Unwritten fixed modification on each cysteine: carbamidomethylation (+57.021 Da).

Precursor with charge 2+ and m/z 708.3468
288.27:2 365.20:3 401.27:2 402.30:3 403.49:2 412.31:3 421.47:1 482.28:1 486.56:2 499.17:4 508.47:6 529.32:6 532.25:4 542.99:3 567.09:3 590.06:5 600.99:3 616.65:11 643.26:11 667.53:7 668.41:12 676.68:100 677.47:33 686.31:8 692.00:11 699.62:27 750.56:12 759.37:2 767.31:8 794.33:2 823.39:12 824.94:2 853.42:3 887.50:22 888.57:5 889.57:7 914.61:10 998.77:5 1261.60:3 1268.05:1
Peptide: LASEKHQHM[+15.9949]YR
Certainty: firm, 98%
Mods: oxidation on M9
Theoretical neutral mass: 1414.6776 Da
Error: +1.0 ppm
Bonds covered: 4 of 10
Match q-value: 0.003
Protein match: Carnitine O-palmitoyltransferase 1, liver isoform (CPT1A, P50416)
Precursor neutral mass: 1414.679 Da
Order not fixed by the main ion series: L1-A2, S3-E4, Q7-R11
Fragment annotation:
* 401.27 = b4
* 508.47 = y7(2+)
* 529.32 = b5
* 616.65 = y9(2+)
* 699.62 = p-H2O(2+)
* 750.56 = y5
* 887.50 = y6
* 888.57 = y6 iso1
* 914.61 = b8-NH3

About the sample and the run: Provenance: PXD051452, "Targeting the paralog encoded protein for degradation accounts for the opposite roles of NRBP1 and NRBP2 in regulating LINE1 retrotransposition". The sample derives from Homo sapiens. Experimental condition: strain: MCF-7; material: cells; extract: immunoprecipitate, in-gel trypsin digest. The digestion used trypsin. Expect fragment mass errors of up to 0.5 m/z.